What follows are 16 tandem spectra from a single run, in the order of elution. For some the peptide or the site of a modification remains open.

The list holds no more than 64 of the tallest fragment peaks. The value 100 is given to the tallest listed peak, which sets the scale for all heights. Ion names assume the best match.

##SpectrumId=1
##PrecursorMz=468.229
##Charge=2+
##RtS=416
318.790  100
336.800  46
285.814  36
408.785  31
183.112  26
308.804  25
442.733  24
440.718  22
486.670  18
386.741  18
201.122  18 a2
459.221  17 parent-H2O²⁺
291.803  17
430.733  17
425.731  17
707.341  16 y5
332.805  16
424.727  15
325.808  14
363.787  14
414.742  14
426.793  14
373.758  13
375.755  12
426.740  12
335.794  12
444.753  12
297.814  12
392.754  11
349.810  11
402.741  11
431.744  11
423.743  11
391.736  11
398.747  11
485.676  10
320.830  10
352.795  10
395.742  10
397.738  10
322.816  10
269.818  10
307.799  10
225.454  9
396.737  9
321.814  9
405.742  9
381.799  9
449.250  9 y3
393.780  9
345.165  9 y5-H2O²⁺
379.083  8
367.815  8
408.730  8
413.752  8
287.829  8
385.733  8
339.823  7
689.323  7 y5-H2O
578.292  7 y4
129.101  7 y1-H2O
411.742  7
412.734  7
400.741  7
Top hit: EVEEC(pam)KK, probability 35%

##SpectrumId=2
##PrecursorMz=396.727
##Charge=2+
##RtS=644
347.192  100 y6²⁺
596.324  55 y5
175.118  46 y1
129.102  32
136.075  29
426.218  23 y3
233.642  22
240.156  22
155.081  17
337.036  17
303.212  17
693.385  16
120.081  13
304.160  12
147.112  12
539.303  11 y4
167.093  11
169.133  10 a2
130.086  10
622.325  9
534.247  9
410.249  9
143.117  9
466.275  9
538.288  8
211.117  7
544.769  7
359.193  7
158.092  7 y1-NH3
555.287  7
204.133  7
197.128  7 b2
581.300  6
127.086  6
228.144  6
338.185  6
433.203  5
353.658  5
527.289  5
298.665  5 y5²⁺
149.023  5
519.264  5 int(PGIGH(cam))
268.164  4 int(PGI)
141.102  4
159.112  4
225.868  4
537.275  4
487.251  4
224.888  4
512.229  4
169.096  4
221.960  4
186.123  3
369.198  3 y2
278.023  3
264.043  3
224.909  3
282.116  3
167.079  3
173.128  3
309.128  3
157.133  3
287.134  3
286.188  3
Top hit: VPGIGH(cam)R, probability 90%
PTMs: carbamidomethylation on H6

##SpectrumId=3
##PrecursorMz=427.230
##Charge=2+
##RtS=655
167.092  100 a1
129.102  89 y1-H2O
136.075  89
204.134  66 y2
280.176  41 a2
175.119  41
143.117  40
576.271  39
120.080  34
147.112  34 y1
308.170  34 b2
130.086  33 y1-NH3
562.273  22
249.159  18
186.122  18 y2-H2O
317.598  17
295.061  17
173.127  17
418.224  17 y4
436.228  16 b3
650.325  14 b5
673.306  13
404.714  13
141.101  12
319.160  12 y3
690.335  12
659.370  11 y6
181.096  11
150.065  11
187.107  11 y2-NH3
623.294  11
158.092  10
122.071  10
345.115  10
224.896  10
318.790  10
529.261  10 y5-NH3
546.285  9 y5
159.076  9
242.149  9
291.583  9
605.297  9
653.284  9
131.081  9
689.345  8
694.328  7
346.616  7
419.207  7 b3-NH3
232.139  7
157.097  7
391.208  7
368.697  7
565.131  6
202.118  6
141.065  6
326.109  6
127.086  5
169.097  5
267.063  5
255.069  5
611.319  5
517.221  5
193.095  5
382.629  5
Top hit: (cam)-HIQVDGK, probability 45% or H(cam)IQVDGK, probability 40%
Too few site-determining ions to place the modification firmly.

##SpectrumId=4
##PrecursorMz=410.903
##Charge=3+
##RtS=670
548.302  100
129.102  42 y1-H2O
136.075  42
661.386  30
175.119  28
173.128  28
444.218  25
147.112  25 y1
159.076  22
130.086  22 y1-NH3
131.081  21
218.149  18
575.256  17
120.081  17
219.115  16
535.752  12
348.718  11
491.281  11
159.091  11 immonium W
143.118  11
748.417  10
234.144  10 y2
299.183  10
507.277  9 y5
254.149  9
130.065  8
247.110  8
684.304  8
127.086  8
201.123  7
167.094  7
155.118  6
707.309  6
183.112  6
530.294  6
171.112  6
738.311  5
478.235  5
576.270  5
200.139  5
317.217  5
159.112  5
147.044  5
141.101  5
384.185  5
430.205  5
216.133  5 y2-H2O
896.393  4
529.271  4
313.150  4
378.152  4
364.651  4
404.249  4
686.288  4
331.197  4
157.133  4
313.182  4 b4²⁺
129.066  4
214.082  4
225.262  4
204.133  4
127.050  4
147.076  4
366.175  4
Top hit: (cam)-RKPWVSSVSK, probability 20% or RK(cam)PWVSSVSK, probability 5%
Too few site-determining ions to place the modification firmly.

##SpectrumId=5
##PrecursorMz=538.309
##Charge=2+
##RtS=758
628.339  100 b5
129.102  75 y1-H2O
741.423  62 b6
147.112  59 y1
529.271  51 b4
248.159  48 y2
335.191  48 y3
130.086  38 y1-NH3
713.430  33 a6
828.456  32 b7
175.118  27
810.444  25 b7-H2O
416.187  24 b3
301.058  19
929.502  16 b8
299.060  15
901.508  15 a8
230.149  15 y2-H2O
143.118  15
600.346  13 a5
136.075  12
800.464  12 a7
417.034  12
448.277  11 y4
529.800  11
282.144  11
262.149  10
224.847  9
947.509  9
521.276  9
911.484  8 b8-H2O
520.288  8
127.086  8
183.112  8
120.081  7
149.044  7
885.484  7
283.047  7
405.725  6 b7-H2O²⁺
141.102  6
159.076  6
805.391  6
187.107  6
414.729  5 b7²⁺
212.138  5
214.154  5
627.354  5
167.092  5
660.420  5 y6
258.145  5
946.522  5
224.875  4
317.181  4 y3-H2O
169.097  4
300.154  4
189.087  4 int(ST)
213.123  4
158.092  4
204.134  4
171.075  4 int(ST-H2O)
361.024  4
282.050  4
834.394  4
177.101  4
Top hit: RSD(cam)IVISTK, probability 40% or (cam)-RSDIVISTK, probability 30%
Too few site-determining ions to place the modification firmly.

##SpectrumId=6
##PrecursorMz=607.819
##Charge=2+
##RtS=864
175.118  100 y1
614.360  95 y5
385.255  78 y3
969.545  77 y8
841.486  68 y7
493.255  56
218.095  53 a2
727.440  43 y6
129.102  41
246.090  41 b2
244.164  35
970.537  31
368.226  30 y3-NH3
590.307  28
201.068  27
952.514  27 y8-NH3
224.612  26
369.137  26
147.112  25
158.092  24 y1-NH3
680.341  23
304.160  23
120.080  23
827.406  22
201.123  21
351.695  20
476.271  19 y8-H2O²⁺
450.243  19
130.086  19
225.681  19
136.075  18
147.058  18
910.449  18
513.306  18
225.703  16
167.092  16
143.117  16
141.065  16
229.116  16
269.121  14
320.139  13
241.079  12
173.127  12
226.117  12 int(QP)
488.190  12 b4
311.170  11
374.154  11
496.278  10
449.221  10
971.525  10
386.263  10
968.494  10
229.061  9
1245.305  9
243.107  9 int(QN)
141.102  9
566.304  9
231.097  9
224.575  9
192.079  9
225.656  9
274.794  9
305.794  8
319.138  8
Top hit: AC(pam)QNITQPLR, probability 75%

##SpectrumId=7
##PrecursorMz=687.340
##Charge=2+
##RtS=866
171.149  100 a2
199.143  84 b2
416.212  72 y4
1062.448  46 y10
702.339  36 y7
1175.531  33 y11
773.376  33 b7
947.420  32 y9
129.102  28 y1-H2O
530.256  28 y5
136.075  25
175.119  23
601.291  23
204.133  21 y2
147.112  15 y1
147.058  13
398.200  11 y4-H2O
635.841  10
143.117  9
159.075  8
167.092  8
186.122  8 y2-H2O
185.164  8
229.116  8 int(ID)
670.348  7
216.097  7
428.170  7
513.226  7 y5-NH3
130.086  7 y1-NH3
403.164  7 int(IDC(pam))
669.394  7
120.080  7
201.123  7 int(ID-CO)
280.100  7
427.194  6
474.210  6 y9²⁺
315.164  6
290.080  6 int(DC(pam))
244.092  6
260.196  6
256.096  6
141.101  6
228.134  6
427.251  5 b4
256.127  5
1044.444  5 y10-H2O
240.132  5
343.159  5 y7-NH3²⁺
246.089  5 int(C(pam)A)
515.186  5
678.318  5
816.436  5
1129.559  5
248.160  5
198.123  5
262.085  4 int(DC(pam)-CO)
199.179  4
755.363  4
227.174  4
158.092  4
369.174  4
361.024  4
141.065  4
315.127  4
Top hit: VVIDC(pam)ATANPDGK, probability 75%

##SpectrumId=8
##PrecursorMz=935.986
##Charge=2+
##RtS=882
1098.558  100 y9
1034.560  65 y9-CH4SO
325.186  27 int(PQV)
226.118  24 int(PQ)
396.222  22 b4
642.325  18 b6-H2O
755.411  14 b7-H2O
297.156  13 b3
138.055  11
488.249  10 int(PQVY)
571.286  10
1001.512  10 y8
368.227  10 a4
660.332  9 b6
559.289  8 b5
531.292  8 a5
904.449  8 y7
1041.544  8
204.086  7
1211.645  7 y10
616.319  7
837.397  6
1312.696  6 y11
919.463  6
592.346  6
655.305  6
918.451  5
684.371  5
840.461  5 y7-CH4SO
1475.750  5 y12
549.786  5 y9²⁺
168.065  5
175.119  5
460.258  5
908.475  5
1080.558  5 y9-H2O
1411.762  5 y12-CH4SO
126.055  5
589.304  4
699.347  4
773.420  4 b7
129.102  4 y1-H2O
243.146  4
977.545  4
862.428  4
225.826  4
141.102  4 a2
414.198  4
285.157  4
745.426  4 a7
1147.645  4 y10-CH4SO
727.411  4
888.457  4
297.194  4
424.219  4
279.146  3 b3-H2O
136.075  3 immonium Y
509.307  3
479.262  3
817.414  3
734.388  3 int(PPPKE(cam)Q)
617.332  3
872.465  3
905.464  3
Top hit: APQVYTIPPPKE(cam)QM(ox)AK, probability 35%

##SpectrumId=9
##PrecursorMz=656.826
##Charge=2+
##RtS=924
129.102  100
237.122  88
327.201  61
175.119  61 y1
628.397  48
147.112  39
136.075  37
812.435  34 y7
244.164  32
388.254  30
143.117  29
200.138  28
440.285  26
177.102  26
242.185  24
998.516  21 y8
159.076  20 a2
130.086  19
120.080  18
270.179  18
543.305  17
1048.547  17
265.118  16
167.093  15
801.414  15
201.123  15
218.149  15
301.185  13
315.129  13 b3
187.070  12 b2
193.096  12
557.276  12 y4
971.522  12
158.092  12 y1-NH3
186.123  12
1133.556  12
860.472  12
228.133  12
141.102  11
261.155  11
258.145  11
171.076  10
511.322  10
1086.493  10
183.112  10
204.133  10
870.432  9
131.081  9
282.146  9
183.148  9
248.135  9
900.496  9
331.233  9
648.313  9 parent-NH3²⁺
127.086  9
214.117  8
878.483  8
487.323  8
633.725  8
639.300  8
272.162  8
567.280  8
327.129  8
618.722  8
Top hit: DAQWGVVTSH(cam)R, probability 65%

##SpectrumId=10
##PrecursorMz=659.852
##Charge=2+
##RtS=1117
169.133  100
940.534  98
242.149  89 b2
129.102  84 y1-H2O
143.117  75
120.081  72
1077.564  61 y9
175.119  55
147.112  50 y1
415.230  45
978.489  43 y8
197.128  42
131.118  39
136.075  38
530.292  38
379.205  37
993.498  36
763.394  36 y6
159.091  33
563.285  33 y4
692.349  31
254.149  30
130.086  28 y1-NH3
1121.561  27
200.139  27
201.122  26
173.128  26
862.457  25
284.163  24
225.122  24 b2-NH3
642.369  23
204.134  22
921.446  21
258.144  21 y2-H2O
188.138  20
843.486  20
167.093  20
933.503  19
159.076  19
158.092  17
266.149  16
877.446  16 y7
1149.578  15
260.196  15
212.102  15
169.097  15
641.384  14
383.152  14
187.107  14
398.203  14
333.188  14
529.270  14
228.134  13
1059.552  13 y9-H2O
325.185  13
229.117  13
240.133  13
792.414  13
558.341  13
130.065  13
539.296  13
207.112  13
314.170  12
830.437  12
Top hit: IQVTNSIC(pam)IEK, probability 75%

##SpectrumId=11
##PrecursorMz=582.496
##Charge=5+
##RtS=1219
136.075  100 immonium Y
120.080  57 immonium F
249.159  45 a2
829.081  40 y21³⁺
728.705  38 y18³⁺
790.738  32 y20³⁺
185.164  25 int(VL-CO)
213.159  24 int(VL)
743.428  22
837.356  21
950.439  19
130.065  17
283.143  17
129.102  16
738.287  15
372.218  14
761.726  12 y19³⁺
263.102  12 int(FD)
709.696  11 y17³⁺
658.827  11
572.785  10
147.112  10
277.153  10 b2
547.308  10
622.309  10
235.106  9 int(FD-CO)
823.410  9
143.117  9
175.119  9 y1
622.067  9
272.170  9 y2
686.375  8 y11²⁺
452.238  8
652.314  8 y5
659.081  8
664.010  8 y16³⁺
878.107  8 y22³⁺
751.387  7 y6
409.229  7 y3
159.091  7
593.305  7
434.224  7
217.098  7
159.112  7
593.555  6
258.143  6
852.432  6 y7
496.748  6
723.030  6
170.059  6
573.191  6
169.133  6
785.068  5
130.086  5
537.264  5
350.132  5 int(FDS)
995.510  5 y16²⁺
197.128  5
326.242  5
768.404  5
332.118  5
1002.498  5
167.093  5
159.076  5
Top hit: LYFDSVGHYSRPDVLH(cam)LTVNEHPR, probability 65%

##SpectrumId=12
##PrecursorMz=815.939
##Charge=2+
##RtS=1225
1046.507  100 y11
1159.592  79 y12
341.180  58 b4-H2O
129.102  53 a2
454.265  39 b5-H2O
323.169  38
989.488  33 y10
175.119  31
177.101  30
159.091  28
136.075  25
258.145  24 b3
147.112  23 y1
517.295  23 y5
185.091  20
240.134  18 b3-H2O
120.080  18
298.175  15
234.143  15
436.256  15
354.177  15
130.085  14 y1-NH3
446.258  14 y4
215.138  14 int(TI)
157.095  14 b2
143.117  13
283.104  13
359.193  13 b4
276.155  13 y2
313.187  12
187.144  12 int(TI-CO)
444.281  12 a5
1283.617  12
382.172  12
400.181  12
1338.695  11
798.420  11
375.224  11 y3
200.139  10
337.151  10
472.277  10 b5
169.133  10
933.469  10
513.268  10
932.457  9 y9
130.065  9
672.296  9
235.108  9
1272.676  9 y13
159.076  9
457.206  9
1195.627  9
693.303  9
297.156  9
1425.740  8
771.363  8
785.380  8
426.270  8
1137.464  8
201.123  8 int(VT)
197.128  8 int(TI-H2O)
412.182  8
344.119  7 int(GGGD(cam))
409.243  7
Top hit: GVTTIIGGGD(cam)SVAAVEK, probability 70%

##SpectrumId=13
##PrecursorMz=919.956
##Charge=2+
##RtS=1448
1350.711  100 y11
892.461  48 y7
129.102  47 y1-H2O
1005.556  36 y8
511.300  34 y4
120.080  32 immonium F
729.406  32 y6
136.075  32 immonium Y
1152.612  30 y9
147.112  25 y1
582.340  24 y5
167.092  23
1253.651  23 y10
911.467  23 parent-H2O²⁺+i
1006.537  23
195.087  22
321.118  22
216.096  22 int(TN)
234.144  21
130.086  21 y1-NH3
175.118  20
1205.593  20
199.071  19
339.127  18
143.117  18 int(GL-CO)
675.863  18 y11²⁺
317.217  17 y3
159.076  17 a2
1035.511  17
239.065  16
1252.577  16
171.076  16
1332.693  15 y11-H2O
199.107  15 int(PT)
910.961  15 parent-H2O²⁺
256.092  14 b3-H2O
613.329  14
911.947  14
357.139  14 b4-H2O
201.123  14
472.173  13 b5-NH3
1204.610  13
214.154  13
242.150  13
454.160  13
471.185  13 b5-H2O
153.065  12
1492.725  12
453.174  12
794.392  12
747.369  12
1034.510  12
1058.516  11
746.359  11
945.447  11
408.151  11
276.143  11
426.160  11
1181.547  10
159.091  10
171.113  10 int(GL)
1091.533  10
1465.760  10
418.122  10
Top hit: EGSTNPTFLYFAH(cam)GLK, probability 75%

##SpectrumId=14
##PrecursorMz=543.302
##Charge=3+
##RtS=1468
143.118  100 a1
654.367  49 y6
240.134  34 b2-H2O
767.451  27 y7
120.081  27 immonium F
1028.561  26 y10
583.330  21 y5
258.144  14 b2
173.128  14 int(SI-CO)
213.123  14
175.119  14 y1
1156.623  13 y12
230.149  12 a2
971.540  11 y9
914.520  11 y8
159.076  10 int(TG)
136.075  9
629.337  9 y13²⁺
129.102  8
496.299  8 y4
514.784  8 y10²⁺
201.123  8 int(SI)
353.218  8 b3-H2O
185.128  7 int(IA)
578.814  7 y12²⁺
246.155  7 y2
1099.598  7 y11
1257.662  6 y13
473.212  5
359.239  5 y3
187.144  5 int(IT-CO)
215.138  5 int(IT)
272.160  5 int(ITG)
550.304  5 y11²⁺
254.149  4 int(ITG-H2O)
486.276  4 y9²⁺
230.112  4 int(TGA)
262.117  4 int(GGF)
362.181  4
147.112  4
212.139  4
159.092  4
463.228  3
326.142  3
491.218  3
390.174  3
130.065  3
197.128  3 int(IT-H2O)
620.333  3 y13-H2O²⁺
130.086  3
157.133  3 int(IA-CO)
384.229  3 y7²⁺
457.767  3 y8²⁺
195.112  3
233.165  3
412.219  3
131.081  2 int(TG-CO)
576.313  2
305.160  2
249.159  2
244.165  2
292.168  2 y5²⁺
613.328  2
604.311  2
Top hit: (cam)-ISITGAGGFIASHIAR, probability 70%

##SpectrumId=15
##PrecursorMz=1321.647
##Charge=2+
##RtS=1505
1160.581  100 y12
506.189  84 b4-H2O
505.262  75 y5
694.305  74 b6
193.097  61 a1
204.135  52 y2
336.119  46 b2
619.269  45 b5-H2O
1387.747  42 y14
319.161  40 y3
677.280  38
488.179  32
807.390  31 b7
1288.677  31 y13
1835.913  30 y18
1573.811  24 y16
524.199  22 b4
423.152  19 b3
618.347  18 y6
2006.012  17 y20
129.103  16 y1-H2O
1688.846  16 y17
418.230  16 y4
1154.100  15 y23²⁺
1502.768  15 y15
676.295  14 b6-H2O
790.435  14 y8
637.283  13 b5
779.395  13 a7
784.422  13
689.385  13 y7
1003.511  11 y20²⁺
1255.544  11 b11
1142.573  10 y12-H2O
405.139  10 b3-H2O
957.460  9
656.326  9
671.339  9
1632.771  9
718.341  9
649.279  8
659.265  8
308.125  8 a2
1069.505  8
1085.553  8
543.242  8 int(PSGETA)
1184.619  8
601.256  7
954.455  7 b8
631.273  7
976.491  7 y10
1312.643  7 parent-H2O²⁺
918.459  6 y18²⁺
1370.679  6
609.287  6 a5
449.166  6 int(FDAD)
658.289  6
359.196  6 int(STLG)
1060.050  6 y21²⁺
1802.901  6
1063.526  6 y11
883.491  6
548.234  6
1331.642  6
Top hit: (cam)-YDSTLGIFDADVKPSGETAISVDGK, probability 70% or YD(cam)STLGIFDADVKPSGETAISVDGK, probability 5%
Too few site-determining ions to place the modification firmly.

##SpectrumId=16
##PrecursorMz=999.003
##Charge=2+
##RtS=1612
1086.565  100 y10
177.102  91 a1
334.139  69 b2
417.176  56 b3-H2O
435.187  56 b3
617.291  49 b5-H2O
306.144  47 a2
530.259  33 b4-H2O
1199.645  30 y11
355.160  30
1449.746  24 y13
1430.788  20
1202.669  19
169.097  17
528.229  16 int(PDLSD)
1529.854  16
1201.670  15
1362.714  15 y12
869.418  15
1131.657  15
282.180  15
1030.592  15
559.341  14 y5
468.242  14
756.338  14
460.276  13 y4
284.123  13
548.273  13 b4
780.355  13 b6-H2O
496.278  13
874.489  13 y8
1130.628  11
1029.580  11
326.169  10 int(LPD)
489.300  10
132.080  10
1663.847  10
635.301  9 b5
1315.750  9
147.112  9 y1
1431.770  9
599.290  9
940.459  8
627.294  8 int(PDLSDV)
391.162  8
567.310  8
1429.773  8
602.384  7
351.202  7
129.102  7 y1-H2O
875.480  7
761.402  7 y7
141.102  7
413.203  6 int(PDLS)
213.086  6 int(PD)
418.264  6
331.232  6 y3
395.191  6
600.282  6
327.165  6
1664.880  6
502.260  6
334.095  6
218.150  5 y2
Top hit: (cam)-FETLSYLPDLSDVELAK, probability 35% or FE(cam)TLSYLPDLSDVELAK, probability 5%
Too few site-determining ions to place the modification firmly.

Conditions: The origin of the sample is Arabidopsis thaliana. Conditions of this sample: material: anthers; time: flower stage 12-15; extract: immunoprecipitate. The digesting enzyme was trypsin. Fragmentation by HCD; spectra measured on LTQ.